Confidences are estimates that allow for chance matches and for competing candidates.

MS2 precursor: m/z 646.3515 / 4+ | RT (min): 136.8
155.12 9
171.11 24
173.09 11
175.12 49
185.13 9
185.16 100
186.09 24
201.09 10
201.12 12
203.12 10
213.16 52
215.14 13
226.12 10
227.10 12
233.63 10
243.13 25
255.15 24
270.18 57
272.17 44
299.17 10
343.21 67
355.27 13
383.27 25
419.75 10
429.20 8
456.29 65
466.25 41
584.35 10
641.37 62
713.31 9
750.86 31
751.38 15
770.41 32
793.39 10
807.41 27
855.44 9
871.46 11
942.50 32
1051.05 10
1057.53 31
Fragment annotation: 175.12 y(1) +R | 272.17 y(2) +P | 343.21 y(3) +A | 456.29 y(4) +L | 584.35 y(5) +Q | 641.37 y(6) +G | 770.41 y(7) +E | 871.46 y(8) +T | 942.50 y(9) +A | 1057.53 y(10) +D | 750.86 y(14) 2+ | 807.41 y(15) 2+ +L | 213.16 b(2) +VL | 270.18 b(3) +G | 383.27 b(4) +L | 255.15 y(2)-NH3 | 855.44 y(16)-NH3 2+ | 185.16 a(2) | 355.27 a(4) | 171.11 internal LG | 173.09 internal AT | 185.13 internal AL | 186.09 internal GQ | 201.09 internal EA | 215.14 internal LE-CO | 243.13 internal LE | 299.17 internal GQL | 429.20 internal LEAD
Leading candidate: VLGLVMATALLEADKDATEGQLAPR
Chance of being right: 99%
Formula: C112H192N30O37S; Theoretical neutral mass: 2581.3785 Da; Cleavages seen: 15 of 24; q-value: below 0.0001; Protein match: Ribonuclease 3 (rnc, Q5LNK5); Protein positions: 51-75; Neutral mass: 2581.377 Da; Stretches of unproven order: V1-L2, V5-L10, E12-K15

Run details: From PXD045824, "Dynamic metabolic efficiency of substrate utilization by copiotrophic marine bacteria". Organisms in this study: Alteromonas macleodii and Ruegeria pomeroyi DSS-3. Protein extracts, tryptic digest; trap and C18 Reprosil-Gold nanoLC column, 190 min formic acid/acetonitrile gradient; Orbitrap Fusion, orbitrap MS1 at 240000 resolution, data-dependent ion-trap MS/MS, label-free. Sample details: strain: DSS-3; material: cells; medium: acetate. The digest was prepared with trypsin. Measurements were performed with Orbitrap Fusion as the instrument.